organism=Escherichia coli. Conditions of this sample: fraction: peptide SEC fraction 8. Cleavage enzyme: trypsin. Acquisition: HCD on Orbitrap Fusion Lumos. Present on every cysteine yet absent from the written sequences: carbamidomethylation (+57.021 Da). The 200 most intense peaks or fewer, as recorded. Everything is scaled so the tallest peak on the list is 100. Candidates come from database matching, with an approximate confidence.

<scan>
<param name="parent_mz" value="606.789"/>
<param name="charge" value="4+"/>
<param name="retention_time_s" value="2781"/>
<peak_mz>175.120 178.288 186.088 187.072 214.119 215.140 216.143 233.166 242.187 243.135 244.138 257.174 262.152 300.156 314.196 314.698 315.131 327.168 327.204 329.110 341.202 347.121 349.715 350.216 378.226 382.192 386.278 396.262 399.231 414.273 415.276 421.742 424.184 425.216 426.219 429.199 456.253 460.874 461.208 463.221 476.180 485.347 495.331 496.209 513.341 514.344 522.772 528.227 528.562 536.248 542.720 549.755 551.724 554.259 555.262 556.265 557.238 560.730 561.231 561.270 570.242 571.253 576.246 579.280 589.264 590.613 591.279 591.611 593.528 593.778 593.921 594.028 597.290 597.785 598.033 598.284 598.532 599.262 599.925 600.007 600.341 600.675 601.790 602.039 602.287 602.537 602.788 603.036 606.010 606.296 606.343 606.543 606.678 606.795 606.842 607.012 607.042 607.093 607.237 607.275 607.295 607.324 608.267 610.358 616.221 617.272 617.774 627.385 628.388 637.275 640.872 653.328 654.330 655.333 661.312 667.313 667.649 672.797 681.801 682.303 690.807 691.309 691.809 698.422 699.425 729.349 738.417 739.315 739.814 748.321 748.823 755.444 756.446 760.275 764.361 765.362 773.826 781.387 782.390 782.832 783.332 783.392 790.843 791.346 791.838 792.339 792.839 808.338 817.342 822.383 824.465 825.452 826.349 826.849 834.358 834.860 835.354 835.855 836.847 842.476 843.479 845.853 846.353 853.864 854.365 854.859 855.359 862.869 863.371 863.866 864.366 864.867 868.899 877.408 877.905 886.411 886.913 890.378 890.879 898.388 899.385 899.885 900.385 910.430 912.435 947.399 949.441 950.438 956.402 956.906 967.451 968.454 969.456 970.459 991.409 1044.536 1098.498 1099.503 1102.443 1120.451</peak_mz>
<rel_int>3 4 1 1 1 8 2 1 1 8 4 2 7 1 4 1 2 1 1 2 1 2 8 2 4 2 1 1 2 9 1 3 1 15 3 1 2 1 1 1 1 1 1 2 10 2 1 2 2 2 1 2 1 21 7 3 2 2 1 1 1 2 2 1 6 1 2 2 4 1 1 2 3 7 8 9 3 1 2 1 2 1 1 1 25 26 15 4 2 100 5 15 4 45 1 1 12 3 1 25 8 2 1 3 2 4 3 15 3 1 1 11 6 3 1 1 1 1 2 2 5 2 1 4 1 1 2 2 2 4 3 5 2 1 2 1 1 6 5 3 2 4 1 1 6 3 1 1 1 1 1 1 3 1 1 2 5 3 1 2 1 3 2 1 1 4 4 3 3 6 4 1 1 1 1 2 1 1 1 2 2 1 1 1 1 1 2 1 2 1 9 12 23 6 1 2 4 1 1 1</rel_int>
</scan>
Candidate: KATIVNAGSSDFLEGEQVEYSR and an aluminium ion in place of three protons (+23.958 Da), position not fixed by the fragments - good, 90%
Source protein: DNA-directed RNA polymerase subunit beta' (rpoC, P0A8T8)
Position in protein: 1263-1284
Species: Escherichia coli
Assigned peaks:
m/z 175.120: y1
m/z 186.088: internal-NA
m/z 187.072: internal-GE
m/z 214.119: internal-VN
m/z 215.140: internal-TI
m/z 216.143: internal-TI iso1
m/z 257.174: b5^2
m/z 262.152: y2
m/z 314.196: b6^2
m/z 314.698: b6^2 iso1
m/z 315.131: internal-GEQ
m/z 327.168: y5^2
m/z 327.204: internal-IVN
m/z 341.202: b7-NH3^2
m/z 347.121: internal-GSSD
m/z 349.715: b7^2
m/z 350.216: b7^2 iso1
m/z 378.226: b8^2
m/z 382.192: y6-H2O^2
m/z 386.278: a4
m/z 396.262: b4-H2O
m/z 414.273: b4
m/z 415.276: b4 iso1
m/z 421.742: b9^2
m/z 425.216: y3
m/z 426.219: y3 iso1
m/z 456.253: b10-H2O^2
m/z 463.221: internal-SDFL
m/z 485.347: a5
m/z 495.331: b5-H2O
m/z 513.341: b5
m/z 514.344: b5 iso1
m/z 522.772: b11^2
m/z 536.248: y4-H2O
m/z 551.724: y9-H2O^2
m/z 554.259: y4
m/z 555.262: y4 iso1
m/z 556.265: y4 iso2
m/z 560.730: y9^2
m/z 561.231: y9^2 iso1
m/z 602.287: p-H2O^4
m/z 602.537: p-NH3^4
m/z 602.788: p-NH3^4 iso1
m/z 603.036: p-NH3^4 iso2
m/z 610.358: b6-NH3
m/z 617.272: y10^2
m/z 617.774: y10^2 iso1
m/z 627.385: b6
m/z 628.388: b6 iso1
m/z 653.328: y5
m/z 654.330: y5 iso1
m/z 655.333: y5 iso2
m/z 681.801: y11-H2O^2
m/z 682.303: y11-H2O^2 iso1
m/z 690.807: y11^2
m/z 691.309: y11^2 iso1
m/z 691.809: y11^2 iso2
m/z 698.422: b7
m/z 699.425: b7 iso1
m/z 729.349: b14^2
m/z 738.417: b8-NH3
m/z 739.315: y12-H2O^2
m/z 739.814: y12-H2O^2 iso1
m/z 748.321: y12^2
m/z 748.823: y12^2 iso1
m/z 755.444: b8
m/z 756.446: b8 iso1
m/z 764.361: y6-NH3
m/z 765.362: y6-NH3 iso1
m/z 781.387: y6
m/z 782.390: y6 iso1
m/z 782.832: y13-H2O^2
m/z 783.332: y13-H2O^2 iso1
m/z 783.392: y6 iso2
m/z 791.838: y13^2
m/z 792.339: y13^2 iso1
m/z 792.839: y13^2 iso2
m/z 822.383: b16^2
m/z 824.465: b9-H2O
m/z 825.452: b9-NH3
m/z 826.349: y14-H2O^2
m/z 826.849: y14-H2O^2 iso1
m/z 835.354: y14^2
m/z 835.855: y14^2 iso1
m/z 842.476: b9
m/z 843.479: b9 iso1
m/z 854.859: y15-H2O^2
m/z 855.359: y15-H2O^2 iso1
m/z 863.866: y15^2
m/z 864.366: y15^2 iso1
m/z 864.867: y15^2 iso2
m/z 877.408: b17-H2O^2
m/z 877.905: b17-H2O^2 iso1
m/z 886.411: b17^2
m/z 886.913: b17^2 iso1
m/z 890.378: y16-H2O^2
m/z 890.879: y16-H2O^2 iso1
m/z 899.385: y16^2
m/z 899.885: y16^2 iso1
m/z 900.385: y16^2 iso2
m/z 910.430: y7
m/z 947.399: y17-H2O^2
m/z 949.441: y8-H2O
m/z 950.438: y8-H2O iso1
m/z 956.402: y17^2
m/z 956.906: y17^2 iso1
m/z 967.451: y8
m/z 1044.536: b11
m/z 1102.443: y9-H2O
m/z 1120.451: y9